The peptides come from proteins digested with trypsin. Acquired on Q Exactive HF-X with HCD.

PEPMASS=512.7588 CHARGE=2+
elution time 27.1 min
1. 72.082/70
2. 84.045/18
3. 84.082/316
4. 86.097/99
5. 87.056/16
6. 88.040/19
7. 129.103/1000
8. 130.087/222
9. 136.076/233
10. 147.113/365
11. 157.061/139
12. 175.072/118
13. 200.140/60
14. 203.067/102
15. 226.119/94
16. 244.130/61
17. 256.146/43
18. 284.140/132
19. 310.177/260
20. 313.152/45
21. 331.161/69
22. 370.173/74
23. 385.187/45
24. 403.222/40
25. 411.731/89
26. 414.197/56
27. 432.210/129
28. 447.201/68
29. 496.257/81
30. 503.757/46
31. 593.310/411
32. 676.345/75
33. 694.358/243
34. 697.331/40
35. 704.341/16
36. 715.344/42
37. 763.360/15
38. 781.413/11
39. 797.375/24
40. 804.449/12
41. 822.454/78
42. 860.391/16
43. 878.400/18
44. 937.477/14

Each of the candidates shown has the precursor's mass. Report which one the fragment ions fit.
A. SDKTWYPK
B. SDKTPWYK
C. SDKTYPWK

SDKTPWYK, candidate B. Matches among the b and y ions: 10 for A, 13 for B and 10 for C.

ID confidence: 99%
Interpreted peaks: 84.082 is imm. K-NH3, 88.040 is imm. D, 129.103 is y1-H2O, 130.087 is y1-NH3, 136.076 is imm. Y, 147.113 is y1, 175.072 is a2, 203.067 is b2, 244.130 is int(DK), 256.146 is int(PW-CO), 284.140 is int(PW), 310.177 is y2, 313.152 is b3-H2O, 331.161 is b3, 385.187 is int(TPW), 411.731 is y6 2+, 414.197 is b4-H2O, 432.210 is b4, 447.201 is int(PWY), 496.257 is y3, 503.757 is precursor-H2O 2+, 593.310 is y4, 676.345 is y5-H2O, 694.358 is y5, 697.331 is b6-H2O, 715.344 is b6, 804.449 is y6-H2O, 822.454 is y6, 860.391 is b7-H2O, 878.400 is b7, 937.477 is y7